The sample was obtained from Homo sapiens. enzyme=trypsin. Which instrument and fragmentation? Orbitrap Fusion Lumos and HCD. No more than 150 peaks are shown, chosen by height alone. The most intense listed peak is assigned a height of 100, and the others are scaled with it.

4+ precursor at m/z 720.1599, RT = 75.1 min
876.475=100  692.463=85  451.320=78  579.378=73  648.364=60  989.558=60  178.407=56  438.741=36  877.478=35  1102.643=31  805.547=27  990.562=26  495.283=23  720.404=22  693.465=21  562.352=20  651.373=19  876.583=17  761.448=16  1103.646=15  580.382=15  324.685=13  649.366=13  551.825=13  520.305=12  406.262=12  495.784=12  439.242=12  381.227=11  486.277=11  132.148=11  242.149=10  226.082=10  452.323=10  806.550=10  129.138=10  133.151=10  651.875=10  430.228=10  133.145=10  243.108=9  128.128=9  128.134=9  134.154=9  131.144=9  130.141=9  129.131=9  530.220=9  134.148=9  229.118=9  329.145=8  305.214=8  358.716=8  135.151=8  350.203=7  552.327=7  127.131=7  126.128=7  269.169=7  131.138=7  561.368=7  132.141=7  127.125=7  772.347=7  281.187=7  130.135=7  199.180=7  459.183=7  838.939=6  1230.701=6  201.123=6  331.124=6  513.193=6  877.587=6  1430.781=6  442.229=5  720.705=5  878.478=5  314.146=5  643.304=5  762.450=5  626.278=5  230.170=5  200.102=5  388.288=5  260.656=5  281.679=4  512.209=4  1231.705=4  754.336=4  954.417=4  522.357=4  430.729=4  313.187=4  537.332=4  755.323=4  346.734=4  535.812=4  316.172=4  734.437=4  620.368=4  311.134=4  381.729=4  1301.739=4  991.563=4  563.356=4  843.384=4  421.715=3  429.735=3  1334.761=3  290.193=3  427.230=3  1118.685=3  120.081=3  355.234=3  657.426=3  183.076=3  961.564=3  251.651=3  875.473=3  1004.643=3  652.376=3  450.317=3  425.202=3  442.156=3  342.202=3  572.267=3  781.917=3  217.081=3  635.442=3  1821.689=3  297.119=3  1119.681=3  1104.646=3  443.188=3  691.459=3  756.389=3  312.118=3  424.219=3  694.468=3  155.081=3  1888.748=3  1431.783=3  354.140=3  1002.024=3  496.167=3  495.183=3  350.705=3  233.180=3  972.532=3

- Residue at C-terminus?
  The residue is lysine (K).

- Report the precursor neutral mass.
  Applying (m/z − 1.00728) × 4 yields 2876.610 Da.

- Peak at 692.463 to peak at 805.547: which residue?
  Here the gap is 113.084, a match for leucine or isoleucine (L/I) with its residue mass of 113.084.

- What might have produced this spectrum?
  (tmtpro)-TNQIDLLQAEISENQAIIQK(tmtpro) [99%]

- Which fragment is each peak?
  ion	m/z
tag reporter	126.128
tag reporter	127.125
tag reporter	127.131
tag reporter	128.128
tag reporter	128.134
tag reporter	129.131
tag reporter	129.138
tag reporter	130.135
tag reporter	130.141
tag reporter	131.138
tag reporter	131.144
tag reporter	132.141
tag reporter	132.148
tag reporter	133.145
tag reporter	133.151
tag reporter	134.148
tag reporter	134.154
tag reporter	135.151
int QA	200.102
int IS	201.123
int SE	217.081
int ID	229.118
int QI	242.149
int NQ	243.108
y2-NH3^2	281.679
y2^2	290.193
intact tag	305.214
int QAE-H2O	311.134
int LQA	313.187
int NQA	314.146
int QAE	329.145
int SEN	331.124
int IDL	342.202
y3^2	346.734
int LLQ	355.234
b1	406.262
int NQAI	427.230
int LQAE	442.229
int ENQA	443.188
y1	451.320
y1+i	452.323
int SENQ	459.183
b2	520.305
y2-H2O	561.368
y2-NH3	562.352
y2-NH3+i	563.356
y2	579.378
y2+i	580.382
a3	620.368
b3	648.364
b3+i	649.366
y3	692.463
y3+i	693.465
y3+2i	694.468
b4	761.448
b4+i	762.450
y4	805.547
y4+i	806.550
b5	876.475
y5	876.583
b5+i	877.478
y5+i	877.587
b5+2i	878.478
a6	961.564
b6-NH3	972.532
b6	989.558
b6+i	990.562
b6+2i	991.563
y6	1004.643
b7	1102.643
b7+i	1103.646
b7+2i	1104.646
y7	1118.685
y7+i	1119.681
b8	1230.701
b8+i	1231.705
b9	1301.739
y9	1334.761
b10	1430.781
b10+i	1431.783

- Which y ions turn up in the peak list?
  y1, y2, y3, y4, y5, y6, y7 and y9.

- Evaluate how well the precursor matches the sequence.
  The mass error is 0.0 ppm, as the calculated m/z is 720.1599.